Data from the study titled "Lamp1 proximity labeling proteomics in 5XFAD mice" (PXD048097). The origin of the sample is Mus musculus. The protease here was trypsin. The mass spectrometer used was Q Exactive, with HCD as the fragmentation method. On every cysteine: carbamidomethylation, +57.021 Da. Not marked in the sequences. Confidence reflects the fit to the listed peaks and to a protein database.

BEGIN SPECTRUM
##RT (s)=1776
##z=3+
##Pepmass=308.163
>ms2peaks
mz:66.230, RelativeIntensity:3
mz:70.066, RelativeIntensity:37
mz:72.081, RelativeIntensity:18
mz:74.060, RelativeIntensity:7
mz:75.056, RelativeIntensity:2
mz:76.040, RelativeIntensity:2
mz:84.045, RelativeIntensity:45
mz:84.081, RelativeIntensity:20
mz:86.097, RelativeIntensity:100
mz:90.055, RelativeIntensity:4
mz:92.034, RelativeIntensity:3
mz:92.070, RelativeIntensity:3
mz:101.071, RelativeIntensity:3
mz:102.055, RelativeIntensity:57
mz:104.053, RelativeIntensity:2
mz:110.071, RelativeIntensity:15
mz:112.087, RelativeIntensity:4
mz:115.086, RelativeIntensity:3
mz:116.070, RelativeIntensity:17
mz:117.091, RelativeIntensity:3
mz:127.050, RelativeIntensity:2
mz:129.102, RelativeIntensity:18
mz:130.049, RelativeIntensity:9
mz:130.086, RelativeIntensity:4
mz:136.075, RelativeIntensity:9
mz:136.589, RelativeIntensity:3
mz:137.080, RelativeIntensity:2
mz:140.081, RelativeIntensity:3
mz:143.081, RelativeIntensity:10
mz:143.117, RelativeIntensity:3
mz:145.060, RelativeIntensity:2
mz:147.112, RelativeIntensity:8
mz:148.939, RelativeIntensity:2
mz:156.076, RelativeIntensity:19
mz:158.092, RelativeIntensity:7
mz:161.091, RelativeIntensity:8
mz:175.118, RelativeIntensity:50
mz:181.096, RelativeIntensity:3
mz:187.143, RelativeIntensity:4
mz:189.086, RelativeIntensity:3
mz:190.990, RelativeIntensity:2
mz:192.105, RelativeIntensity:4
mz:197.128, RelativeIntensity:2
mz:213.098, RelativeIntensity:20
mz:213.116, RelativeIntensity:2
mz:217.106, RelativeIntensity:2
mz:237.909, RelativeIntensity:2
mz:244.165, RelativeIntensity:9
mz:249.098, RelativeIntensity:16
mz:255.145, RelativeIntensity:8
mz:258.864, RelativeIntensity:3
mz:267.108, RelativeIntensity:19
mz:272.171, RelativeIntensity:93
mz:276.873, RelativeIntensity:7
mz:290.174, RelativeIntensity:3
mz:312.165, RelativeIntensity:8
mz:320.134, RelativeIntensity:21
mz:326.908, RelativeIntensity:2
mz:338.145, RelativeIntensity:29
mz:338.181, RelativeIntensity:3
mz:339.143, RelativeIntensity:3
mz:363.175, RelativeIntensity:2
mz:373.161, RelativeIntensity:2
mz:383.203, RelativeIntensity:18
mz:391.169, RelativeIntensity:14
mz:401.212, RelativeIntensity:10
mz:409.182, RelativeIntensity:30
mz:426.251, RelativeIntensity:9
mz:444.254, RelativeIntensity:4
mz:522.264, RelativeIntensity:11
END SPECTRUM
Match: EHAALEPR
Assignment confidence: 0.99
Formula: C39H63N13O13
Theoretical neutral mass: 921.4668 Da
Matched intensity: 69%
Bonds covered: 6 of 7
Protein: Aconitate hydratase, mitochondrial (Aco2, Q99KI0)
Protein positions: 672-679
Taxon: Mus musculus
Order not shown by the fragments: E1-H2
Assignments: 175.118 [y1] | 272.171 [y2] | 136.589 [y2++] | 401.212 [y3] | 267.108 [b2] | 338.145 [b3] | 409.182 [b4] | 522.264 [b5] | 158.092 [y1-NH3] | 255.145 [y2-NH3] | 383.203 [y3-H2O] | 192.105 [y3-H2O++] | 249.098 [b2-H2O] | 320.134 [b3-H2O] | 391.169 [b4-H2O] | 102.055 [a1] | 115.086 [internal AA-CO] | 143.081 [internal AA] | 70.066 [P immonium] | 84.045 [E-H2O immonium] | 86.097 [L/I immonium] | 110.071 [H immonium] | 112.087 [R-NH3 immonium]